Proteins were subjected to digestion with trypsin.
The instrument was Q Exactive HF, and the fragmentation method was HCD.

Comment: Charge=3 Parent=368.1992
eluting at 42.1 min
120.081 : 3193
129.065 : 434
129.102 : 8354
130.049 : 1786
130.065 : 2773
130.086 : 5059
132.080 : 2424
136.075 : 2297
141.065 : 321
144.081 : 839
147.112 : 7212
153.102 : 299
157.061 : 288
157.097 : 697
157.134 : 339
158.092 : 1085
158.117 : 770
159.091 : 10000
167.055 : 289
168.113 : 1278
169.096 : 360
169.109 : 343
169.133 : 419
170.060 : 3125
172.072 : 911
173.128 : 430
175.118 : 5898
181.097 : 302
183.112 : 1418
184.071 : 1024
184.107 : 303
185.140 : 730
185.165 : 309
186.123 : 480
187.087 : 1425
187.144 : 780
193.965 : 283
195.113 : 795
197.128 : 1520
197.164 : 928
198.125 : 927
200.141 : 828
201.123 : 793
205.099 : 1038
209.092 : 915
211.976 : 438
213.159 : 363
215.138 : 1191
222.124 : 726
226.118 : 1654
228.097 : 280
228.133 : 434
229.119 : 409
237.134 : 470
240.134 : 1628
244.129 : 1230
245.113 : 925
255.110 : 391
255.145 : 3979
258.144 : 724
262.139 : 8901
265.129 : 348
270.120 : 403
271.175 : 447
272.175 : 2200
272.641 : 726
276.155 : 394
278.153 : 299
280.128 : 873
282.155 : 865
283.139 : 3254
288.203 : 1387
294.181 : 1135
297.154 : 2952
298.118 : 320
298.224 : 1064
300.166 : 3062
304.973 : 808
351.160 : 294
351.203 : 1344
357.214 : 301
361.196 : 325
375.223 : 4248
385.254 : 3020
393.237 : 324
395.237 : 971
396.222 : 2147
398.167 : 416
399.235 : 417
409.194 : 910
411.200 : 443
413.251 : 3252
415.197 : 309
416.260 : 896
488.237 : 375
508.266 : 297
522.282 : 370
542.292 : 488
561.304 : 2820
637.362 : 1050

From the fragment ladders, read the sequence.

Precursor (3+) at m/z 368.1992: neutral mass 1101.576 Da.

Reading from the C-terminal end, the y series starts at water plus a proton (19.018):
y1 147.112: +128.094 = K
y2 262.139: +115.027 = D
y3 375.223: +113.084 = L/I
y4 561.304: +186.081 = W
MH+ minus the last y ion: 541.28 = a gap of unknown composition

b-ion series, N-terminus onward, starting at 1.007 (a proton):
b2 186.123: +185.116 = a mass that would fit G + K
b3 300.166: +114.043 = N
b4 413.251: +113.085 = L/I
b5 542.292: +129.041 = E

Putting the steps together: [185.116]NLEWLDK. This is not a full sequence. Each L may be isoleucine.

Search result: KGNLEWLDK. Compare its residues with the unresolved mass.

185.116 Da is KG, whose residues add up to 185.116.
The whole peptide comes to 1101.582 Da, against 1101.576 measured.

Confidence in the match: very high, 99%
Peaks accounted for: 129.102: y1-H2O, 130.086: y1-NH3, 147.112: y1, 159.091: imm. W, 168.113: b2-H2O, 169.096: b2-NH3, 172.072: internal GN, 186.123: b2, 198.125: b4-H2O(2+), 200.141: internal NL-CO, 201.123: internal LD-CO, 228.133: internal NL, 229.119: internal LD, 244.129: y2-H2O, 245.113: y2-NH3, 262.139: y2, 272.175: a3, 272.641: y4-NH3(2+), 282.155: b3-H2O, 283.139: b3-NH3, 300.166: b3, 357.214: y3-H2O, 375.223: y3, 385.254: a4, 395.237: b4-H2O, 396.222: b4-NH3, 413.251: b4, 415.197: internal WLD, 542.292: b5, 561.304: y4